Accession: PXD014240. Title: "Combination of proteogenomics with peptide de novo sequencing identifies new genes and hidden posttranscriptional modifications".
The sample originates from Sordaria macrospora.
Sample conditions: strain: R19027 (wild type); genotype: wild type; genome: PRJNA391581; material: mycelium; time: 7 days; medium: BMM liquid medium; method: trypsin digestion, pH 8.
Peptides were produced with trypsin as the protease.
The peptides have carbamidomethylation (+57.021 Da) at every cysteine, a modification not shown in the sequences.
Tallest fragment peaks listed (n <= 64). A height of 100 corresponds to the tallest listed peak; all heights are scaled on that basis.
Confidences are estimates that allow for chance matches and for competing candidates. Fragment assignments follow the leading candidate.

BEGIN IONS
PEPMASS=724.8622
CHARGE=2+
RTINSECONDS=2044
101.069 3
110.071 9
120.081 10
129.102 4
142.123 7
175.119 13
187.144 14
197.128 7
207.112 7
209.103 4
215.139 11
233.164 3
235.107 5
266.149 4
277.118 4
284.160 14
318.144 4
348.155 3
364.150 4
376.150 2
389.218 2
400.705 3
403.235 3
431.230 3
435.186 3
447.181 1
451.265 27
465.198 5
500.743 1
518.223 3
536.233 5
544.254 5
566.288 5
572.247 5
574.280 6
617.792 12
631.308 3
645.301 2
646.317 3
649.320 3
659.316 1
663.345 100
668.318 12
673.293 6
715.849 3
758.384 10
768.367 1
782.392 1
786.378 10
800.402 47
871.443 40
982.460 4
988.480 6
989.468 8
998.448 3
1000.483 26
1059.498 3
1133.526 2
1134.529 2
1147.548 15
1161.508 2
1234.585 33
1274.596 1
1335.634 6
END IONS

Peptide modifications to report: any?
Nope.

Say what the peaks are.
H immonium at 110.071, F immonium at 120.081, y(1) at 175.119, a(2) at 187.144, b(2)-H2O at 197.128, internal SF-CO at 207.112, internal AH at 209.103, b(2) at 215.139, internal SF at 235.107, internal FE at 277.118, b(3)-H2O at 284.160, internal FEA at 348.155, internal SFE at 364.150, internal PDY at 376.150, y(6)++ at 400.705, b(4)-H2O at 431.230, internal SFEA at 435.186, y(3) at 451.265, internal TSFE at 465.198, y(8)++ at 500.743, y(4) at 566.288, y(9)++ at 574.280, y(10)++ at 617.792, b(6)-H2O at 631.308, y(5)-NH3 at 646.317, b(6) at 649.320, y(11)-H2O++ at 659.316, y(5) at 663.345, y(11)++ at 668.318, parent-H2O++ at 715.849, a(7) at 758.384, b(7)-H2O at 768.367, y(6)-H2O at 782.392, b(7) at 786.378, y(6) at 800.402, y(7) at 871.443, y(8)-H2O at 982.460, b(9) at 998.448, y(8) at 1000.483, a(10) at 1133.526, a(10) M+1 at 1134.529, y(9) at 1147.548, b(10) at 1161.508, y(10) at 1234.585, b(11) at 1274.596, y(11) at 1335.634

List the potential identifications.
{"ITSFEAHPDYIR": "99%"}

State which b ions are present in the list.
b2, b6, b7, b9, b10 and b11.

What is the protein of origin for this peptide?
Coatomer subunit beta' (SMACR_03013, A0A8S8ZFS9), residues 90 to 101.

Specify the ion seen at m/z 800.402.
mz=800.402; ion=y(6); description=the last 6 residues (HPDYIR), charge 1+